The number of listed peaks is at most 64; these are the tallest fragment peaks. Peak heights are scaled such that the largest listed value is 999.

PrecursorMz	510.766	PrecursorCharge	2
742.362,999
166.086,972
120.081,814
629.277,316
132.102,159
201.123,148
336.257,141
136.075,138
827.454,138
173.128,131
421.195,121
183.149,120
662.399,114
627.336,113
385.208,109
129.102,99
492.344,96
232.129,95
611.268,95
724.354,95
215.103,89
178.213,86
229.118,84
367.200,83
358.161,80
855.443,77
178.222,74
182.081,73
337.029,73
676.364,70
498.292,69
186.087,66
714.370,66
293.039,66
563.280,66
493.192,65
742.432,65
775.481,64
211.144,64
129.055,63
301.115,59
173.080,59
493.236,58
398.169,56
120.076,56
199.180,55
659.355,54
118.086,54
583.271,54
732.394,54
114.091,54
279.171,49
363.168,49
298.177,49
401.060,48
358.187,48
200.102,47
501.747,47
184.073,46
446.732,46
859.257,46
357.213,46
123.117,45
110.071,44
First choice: IPSSIEDIF (fairly high) / LSSPEDLIF (very low)
Mods: none
Elemental formula: C47H73N9O16
Bond coverage: 7 of 8
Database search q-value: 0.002
From protein: NEDD8-activating enzyme E1 regulatory subunit (NAE1, Q13564)
Location: 281-289
Species: Homo sapiens
Assigned peaks, taking the likeliest candidate:
  120.081 imm F
  166.086 y1+
  173.128 int. SI-CO
  183.149 a2+
  201.123 int. SI
  211.144 b2+
  229.118 int. DI
  279.171 y2+
  298.177 b3+
  357.213 a4+
  358.161 int. IED
  367.200 b4-H2O+
  385.208 b4+
  498.292 b5+
  627.336 b6+
  629.277 int. PSSIED
  714.370 a7+
  724.354 b7-H2O+
  742.362 b7+
  827.454 a8+
  855.443 b8+

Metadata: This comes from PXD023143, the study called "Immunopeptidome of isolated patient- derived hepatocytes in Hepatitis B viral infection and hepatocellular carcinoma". Species sampled: Homo sapiens. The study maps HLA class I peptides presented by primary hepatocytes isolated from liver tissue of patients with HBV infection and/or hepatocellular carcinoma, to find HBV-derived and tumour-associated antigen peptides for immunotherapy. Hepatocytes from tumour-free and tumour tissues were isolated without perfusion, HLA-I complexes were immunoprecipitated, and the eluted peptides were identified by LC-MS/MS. Note that the peptides were measured with no protease digestion. Mass spectrometer: Orbitrap Fusion Lumos. Fragmentation method: HCD.